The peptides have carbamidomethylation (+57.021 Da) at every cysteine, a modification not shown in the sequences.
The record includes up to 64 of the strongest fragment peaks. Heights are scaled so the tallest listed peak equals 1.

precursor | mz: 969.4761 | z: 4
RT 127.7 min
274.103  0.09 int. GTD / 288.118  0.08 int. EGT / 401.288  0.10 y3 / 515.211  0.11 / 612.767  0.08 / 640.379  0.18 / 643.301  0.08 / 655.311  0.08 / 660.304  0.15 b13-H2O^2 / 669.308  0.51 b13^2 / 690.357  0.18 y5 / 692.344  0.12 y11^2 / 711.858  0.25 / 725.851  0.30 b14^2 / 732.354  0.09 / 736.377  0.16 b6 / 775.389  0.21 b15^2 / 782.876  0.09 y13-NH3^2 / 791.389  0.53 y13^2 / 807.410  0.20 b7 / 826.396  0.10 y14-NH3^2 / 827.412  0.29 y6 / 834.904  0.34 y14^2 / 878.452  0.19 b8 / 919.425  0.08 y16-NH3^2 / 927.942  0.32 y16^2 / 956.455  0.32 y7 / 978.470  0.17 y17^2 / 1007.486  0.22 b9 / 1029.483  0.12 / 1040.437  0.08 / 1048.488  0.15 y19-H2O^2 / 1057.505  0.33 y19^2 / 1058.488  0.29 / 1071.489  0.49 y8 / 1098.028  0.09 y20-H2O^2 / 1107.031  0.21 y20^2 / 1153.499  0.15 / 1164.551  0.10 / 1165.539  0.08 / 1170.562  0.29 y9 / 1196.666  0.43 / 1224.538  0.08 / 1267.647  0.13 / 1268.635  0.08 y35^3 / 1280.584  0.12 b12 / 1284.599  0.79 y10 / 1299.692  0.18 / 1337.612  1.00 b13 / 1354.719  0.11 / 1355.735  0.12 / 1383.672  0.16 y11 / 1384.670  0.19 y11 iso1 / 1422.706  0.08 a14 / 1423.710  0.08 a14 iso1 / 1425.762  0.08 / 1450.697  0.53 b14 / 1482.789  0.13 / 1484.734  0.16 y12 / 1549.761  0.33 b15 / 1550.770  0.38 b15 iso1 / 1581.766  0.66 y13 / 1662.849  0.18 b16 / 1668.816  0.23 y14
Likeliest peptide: ALIDWHAAEGTDGIVIVGTTGESPTVNVDEHCELIR
Match probability: 0.99
Molecular formula: C167H264N46O58S | Theoretical neutral mass: 3873.8843 Da | Error: -2.3 ppm | Share of listed intensity explained: 79% | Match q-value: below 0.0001 | Protein match: 4-hydroxy-tetrahydrodipicolinate synthase (dapA, Q1LPH2) | Species: Cupriavidus metallidurans | Observed mass: 3873.875 Da | Residues the ladder does not order: L2-H6, G10-D12, G18-T19, G21-E22, C32-E33, L34-R36

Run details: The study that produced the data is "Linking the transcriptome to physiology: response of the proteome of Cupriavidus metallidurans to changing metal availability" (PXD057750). The sample was obtained from Cupriavidus metallidurans CH34. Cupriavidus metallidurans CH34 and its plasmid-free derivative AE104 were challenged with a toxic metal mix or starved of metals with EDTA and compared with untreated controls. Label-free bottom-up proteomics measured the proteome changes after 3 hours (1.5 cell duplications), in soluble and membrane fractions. Ultrasonication, ultracentrifugation into soluble and membrane fractions, SP3 digestion with trypsin/Lys-C, C18 cleanup; 180 min nanoLC gradient, Orbitrap Exploris 480 with FAIMS, label-free. The sample: medium: Tris-buffered mineral salt medium with sodium gluconate. For digestion, trypsin was used. The peptide ions were fragmented by HCD; the mass spectrometer was Orbitrap Exploris 480.